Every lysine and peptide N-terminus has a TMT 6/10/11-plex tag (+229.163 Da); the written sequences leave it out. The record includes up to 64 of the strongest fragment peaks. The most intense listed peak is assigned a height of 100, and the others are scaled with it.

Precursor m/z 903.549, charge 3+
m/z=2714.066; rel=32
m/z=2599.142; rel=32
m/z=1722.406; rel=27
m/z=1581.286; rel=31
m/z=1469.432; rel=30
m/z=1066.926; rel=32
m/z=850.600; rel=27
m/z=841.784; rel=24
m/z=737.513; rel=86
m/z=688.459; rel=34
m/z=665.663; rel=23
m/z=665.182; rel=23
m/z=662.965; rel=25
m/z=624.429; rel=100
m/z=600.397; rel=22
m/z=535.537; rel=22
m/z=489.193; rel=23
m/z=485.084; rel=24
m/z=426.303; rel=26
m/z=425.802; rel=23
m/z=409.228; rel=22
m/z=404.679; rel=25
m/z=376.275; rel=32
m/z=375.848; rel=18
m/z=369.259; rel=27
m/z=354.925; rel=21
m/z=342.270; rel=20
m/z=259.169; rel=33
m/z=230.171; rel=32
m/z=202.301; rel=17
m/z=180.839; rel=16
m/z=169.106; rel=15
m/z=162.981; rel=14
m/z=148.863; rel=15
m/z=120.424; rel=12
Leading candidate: APLLIIAEDVTGEALATLVVNK
Confidence in the match: tentative
Other possibilities: none found
Ions assigned:
- intact tag, 230.171
- y1+, 376.275
- b4+, 624.429
- y4+, 688.459
- b5+, 737.513
- b6+, 850.600

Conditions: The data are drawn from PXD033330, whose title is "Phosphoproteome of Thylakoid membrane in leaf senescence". The sample originates from Arabidopsis thaliana. The study asks how the thylakoid kinase STN7 affects leaf senescence in Arabidopsis. Thylakoid membrane proteomes and phosphoproteomes from wild type and stn7 mutant leaves across senescence were compared using 6-plex TMT labelling, with all conditions mixed in each run. Sample details: material: leaf thylakoid membrane; extract: phosphopeptides (Fe3+-NTA IMAC enrichment); fraction: 03. The digest was prepared with trypsin. The instrument used was Q Exactive.